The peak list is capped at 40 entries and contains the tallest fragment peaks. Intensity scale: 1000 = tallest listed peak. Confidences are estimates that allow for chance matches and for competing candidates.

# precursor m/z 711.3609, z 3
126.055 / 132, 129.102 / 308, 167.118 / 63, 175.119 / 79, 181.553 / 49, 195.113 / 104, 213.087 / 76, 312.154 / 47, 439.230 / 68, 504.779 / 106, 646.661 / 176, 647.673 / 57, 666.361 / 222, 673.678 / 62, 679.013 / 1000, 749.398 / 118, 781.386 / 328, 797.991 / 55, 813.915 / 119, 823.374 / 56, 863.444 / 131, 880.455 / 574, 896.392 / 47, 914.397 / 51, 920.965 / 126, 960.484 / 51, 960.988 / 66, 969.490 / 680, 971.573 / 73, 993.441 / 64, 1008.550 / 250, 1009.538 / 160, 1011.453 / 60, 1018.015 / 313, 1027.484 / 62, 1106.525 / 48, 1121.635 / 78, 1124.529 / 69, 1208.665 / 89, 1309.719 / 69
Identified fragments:
* 175.119 = y1 +R
* 439.230 = y3 +TY
* 666.361 = y5 +NL
* 781.386 = y6 +D
* 880.455 = y7 +V
* 1008.550 = y8 +K
* 504.779 = y8++
* 1121.635 = y9 +L
* 1208.665 = y10 +S
* 1309.719 = y11 +T
* 749.398 = y13++ +GM
* 813.915 = y14++ +E
* 863.444 = y15++ +V
* 920.965 = y16++ +D
* 969.490 = y17++ +P
* 646.661 = y17+++
* 1018.015 = y18++ +P
* 679.013 = y18+++
* 195.113 = b2 +PP
* 823.374 = b8
* 1011.453 = b10 +TS
* 1124.529 = b11 +L
* 960.484 = y17-H2O++
* 960.988 = y17-NH3++
* 993.441 = b10-H2O
* 1106.525 = b11-H2O
* 167.118 = a2
* 213.087 = int. PD
* 312.154 = int. PDV
Proposed sequence: PPPDVEGMTSLKVDNLTYR, probability 99%
PTMs: none
Formula: C93H150N24O31S
Precursor error: -0.5 ppm
Matched intensity: 83%
Bond coverage: 15 of 18
Organism: Homo sapiens
Neutral mass: 2131.061 Da
Residues the ladder does not order: G7-M8, N15-L16, T17-Y18

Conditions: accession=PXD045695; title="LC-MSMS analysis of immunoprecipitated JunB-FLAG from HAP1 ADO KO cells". Sample origin: Homo sapiens. The sample: strain: HAP1; material: cells; genotype: ADO knockout, transfected with JUNB-FLAG plasmid; health: chronic myelogenous leukemia derived cell line; treatment: non-targeting control siRNA; dose: 25 nM siRNA; medium: IMDM; extract: JUNB-FLAG immunoprecipitation (Flag-Trap), Arg-C digest. The peptide ions were fragmented by HCD; the mass spectrometer was Orbitrap Eclipse.